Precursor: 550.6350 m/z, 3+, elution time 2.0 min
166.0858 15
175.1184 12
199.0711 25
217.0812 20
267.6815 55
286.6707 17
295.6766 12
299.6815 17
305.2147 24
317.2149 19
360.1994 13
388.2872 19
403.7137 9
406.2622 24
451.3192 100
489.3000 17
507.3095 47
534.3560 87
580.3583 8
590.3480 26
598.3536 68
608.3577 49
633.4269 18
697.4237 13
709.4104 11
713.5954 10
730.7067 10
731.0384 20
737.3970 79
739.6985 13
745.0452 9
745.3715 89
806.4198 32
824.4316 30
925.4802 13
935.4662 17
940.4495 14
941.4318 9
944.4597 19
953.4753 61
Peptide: (tmtpro)-TTTESEVM(ox)K(tmtpro), firm
Modified residues: a TMTpro tag on the N-terminus, oxidation on M8 and a TMTpro tag on K9
Calculated monoisotopic mass: 1648.8839 Da
Explained intensity: 72%
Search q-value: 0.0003
Order not fixed by the main ion series: none
Matched peaks: ES-H2O internal at 199.0711; ES internal at 217.0812; y2-CH4SO²⁺ at 267.6815; y2²⁺ at 299.6815; intact tag at 305.2147; b1 at 406.2622; y1 at 451.3192; b2-H2O at 489.3000; b2 at 507.3095; y2-CH4SO at 534.3560; a3 at 580.3583; b3-H2O at 590.3480; y2 at 598.3536; b3 at 608.3577; y3-CH4SO at 633.4269; y3 at 697.4237; b4 at 737.3970; b5-H2O at 806.4198; b5 at 824.4316; a6 at 925.4802; b6-H2O at 935.4662; b6 at 953.4753

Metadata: Species sampled: Homo sapiens. Conditions of this sample: run type: fraction series; material: spinal cord tissue; extract: high-pH reversed-phase peptide fraction; fraction: 62. For digestion, trypsin was used. Instrument used: Orbitrap Astral. Fragmentation used: HCD.